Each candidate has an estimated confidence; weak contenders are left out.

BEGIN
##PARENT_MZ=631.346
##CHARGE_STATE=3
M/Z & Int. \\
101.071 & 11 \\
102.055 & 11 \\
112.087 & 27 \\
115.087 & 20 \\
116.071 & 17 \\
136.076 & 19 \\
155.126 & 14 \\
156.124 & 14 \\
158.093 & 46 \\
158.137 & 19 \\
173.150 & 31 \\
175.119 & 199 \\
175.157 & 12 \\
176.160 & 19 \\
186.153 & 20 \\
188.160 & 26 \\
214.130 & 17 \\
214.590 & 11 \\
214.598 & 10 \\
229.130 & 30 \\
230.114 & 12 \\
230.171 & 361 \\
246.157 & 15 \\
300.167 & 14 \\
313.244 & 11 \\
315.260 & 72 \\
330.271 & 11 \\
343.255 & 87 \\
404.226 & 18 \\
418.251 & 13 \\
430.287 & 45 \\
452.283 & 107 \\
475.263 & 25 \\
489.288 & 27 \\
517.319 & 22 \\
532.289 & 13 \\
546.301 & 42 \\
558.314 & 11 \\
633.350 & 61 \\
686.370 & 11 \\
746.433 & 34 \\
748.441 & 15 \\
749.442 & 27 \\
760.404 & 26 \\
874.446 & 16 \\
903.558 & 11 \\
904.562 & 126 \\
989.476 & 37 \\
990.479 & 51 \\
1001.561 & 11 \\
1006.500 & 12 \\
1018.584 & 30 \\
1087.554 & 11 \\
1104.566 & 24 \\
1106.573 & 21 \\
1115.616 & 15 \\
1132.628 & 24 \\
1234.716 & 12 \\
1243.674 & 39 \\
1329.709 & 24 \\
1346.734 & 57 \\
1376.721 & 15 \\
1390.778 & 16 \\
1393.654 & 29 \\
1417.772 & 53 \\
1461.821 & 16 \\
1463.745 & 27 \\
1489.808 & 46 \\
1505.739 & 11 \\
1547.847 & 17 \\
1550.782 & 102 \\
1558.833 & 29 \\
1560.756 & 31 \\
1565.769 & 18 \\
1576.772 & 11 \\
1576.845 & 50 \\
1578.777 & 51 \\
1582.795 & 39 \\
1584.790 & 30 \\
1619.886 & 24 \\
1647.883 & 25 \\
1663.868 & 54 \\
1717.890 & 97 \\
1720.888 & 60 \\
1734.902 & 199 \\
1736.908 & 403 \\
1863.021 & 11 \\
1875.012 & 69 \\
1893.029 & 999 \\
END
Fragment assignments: y1 175.119, y2 246.157, y4 404.226, y5 475.263, y6 546.301, y7 903.558, y7 2+ 452.283, y8 1018.584, y9 1132.628, b1 343.255, b2 430.287, b3 517.319, b5 760.404, b6 874.446, b7 989.476, b8 1346.734, b9 1417.772, y1-NH3 158.093, y2-NH3 229.130, y3-NH3 300.167, y8-NH3 1001.561, b8-NH3 1329.709, a1 315.260, int(AAS) 230.114, Q immonium 101.071, R-NH3 immonium 112.087, intact tag 230.171
Plausible peptides:
#1 (+229.16)-LSSDQNDK(+229.16)AASAAR: 99%
Elemental formula: C72[13C]8H136N22[15N]2O28 | Backbone bonds with an ion: 11 of 13 | Protein match: Lamin-B2 (LMNB2, Q03252) | Location: 291-304 | Residues whose order the peaks leave open: D4-Q5, S11-A12

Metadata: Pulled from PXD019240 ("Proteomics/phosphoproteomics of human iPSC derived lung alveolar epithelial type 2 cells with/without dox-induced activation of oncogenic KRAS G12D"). The sample was taken from Homo sapiens. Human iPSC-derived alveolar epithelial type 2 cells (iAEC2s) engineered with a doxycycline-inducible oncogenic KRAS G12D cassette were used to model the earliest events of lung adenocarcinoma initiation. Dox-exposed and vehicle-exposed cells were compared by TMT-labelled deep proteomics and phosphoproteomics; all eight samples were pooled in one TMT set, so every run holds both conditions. Sample details: strain: iPSC line with NKX2-1 GFP and SFTPC tdTomato reporters; material: iPSC-derived alveolar epithelial type 2 cells; genotype: doxycycline-inducible KRAS G12D in AAVS1; extract: whole proteome; tmt mix: doxycycline vs vehicle. Digestion enzyme: trypsin. Spectra from Q Exactive HF-X. The software merged each recognised isotope cluster into one peak at charge 1.